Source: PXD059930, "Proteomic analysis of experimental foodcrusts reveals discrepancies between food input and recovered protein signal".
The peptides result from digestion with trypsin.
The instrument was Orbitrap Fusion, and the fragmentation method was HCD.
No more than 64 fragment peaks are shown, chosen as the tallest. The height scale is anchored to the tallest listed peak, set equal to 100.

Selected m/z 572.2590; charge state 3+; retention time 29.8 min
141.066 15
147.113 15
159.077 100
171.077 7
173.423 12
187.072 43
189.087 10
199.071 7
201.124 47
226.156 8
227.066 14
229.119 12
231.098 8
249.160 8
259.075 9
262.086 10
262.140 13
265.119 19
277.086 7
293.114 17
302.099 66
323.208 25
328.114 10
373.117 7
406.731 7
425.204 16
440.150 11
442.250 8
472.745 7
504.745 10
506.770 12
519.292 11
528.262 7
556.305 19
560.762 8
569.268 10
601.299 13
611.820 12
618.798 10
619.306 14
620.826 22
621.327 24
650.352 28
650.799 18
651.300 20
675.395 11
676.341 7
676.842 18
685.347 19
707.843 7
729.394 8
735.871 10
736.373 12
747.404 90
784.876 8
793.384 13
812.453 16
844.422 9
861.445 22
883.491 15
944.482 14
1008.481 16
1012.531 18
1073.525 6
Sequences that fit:
#1 DADIYEM(ox)NPPKYDK, probability 99%
Mods: oxidation on M7
Chemical formula: C75H111N17O27S
Theoretical neutral mass: 1713.7556 Da
Mass error: -0.3 ppm
Explained intensity: 65%
Backbone bonds with an ion: 11 of 13
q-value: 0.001
Order not fixed by the main ion series: D1-A2, P10-K11
Interpreted peaks: {"147.113": "y1", "159.077": "a2", "187.072": "b2", "201.124": "internal DI-CO", "226.156": "internal PK", "229.119": "internal DI", "259.075": "internal EM(ox)-H2O", "262.086": "internal M(ox)N", "262.140": "y2", "265.119": "internal YE-CO", "277.086": "internal EM(ox)", "293.114": "internal YE", "302.099": "b3", "323.208": "internal PPK", "425.204": "y3", "440.150": "internal YEM(ox)", "472.745": "y8-CH4SO²⁺", "504.745": "y8²⁺", "569.268": "y9²⁺", "601.299": "internal PPKYD", "618.798": "y10-CH4SO²⁺", "619.306": "y10-CH4SO²⁺ 13C", "650.352": "y5", "650.799": "y10²⁺", "651.300": "y10²⁺ 13C", "729.394": "y6-H2O", "747.404": "y6", "844.422": "y7-NH3", "861.445": "y7", "944.482": "y8-CH4SO", "1008.481": "y8", "1073.525": "y9-CH4SO"}